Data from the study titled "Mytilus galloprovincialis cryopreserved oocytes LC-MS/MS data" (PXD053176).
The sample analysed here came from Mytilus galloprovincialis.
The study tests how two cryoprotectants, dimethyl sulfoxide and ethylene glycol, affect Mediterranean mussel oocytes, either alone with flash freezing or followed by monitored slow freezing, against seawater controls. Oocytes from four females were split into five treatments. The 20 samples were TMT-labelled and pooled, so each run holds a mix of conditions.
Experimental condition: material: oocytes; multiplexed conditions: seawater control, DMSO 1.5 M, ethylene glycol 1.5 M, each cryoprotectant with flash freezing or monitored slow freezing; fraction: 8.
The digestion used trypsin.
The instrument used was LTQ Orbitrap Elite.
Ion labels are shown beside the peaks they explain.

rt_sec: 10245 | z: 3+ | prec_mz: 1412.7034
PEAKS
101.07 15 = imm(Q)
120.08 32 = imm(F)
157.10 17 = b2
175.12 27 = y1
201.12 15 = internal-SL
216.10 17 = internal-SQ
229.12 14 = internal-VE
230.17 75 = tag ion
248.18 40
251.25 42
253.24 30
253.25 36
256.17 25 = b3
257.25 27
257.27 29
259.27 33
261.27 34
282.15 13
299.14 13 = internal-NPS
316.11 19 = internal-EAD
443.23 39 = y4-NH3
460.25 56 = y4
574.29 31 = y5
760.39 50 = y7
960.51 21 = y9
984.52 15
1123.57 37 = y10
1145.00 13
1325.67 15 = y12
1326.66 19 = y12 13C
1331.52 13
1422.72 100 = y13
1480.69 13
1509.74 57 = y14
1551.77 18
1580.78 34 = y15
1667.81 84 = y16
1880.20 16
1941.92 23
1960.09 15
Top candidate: GVVEADFYYFK(+229.16)SGATITSQFQSASPTTYSLSVNPSTR [0.90]
Theoretical neutral mass: 4235.0902 Da; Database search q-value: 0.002; Protein's organism: Mytilus galloprovincialis; Neutral mass: 4235.088 Da; Residues whose order the peaks leave open: G1-V2, E4-Q21, S29-L30, S31-V32, P34-T36